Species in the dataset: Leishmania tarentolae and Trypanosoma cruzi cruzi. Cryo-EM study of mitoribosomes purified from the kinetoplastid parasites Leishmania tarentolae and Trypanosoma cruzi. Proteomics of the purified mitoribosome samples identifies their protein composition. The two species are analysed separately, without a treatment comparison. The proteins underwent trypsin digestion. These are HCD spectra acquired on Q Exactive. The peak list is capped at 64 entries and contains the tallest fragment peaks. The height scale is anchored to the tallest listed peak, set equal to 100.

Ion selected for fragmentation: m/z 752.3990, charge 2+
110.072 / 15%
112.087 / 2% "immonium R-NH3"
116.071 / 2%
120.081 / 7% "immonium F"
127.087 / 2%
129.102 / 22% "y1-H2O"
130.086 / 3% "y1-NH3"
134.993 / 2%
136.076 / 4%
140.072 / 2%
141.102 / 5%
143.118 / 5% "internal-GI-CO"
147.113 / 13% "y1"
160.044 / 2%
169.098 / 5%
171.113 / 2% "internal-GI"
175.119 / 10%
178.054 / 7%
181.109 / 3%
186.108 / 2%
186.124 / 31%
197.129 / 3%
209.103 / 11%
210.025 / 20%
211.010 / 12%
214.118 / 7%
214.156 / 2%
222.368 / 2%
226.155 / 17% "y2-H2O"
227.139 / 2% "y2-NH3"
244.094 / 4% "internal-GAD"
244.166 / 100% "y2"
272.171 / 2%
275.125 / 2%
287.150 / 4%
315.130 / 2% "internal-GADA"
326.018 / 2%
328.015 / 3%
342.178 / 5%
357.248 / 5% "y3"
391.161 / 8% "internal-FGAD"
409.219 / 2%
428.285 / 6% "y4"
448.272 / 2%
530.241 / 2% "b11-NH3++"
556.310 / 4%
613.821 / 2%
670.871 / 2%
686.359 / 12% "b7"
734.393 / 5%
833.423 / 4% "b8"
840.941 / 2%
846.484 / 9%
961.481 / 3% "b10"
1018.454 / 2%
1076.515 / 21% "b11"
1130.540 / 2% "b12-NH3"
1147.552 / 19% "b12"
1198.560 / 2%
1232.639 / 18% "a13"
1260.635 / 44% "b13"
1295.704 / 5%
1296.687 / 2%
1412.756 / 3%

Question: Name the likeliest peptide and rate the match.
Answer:
1. RASSNGIFGADALPK	high, 99%

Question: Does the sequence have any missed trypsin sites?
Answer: The missed-cleavage count is 1, with no cut after R1.

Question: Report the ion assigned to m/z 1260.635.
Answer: m/z 1260.635 corresponds to b13, i.e. the first 13 residues (RASSNGIFGADAL), charge 1+.

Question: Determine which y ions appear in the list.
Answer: y1, y2, y3 and y4.